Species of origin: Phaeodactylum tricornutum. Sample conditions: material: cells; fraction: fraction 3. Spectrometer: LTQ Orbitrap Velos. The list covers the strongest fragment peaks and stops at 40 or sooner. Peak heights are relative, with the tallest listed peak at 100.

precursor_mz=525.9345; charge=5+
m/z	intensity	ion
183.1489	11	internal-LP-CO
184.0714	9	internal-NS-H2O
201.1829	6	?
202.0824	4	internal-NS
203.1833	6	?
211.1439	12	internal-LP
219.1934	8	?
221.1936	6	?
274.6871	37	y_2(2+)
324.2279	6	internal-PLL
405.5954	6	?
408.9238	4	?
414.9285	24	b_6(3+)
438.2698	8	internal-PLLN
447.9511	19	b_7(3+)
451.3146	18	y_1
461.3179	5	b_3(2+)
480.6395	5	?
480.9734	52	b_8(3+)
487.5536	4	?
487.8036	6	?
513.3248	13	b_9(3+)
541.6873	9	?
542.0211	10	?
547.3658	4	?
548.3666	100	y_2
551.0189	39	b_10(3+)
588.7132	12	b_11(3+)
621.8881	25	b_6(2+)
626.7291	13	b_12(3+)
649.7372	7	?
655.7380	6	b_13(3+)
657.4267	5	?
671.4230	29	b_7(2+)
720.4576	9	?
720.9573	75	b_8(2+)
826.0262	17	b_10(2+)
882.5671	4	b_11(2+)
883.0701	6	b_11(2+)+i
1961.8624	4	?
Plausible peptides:
#1 (+304.21)-AK(+304.21)LPSHVVPLLNSLPK(+304.21) - 99%
Chemical formula: C101[13C]21H209N30[15N]3O29 | Calculated mass: 2624.6510 Da | Precursor error: -5.6 ppm | Explained intensity: 85% | Cleavages seen: 11 of 15 | Observed mass: 2624.636 Da | Order not shown by the fragments: A1-L3, P4-H6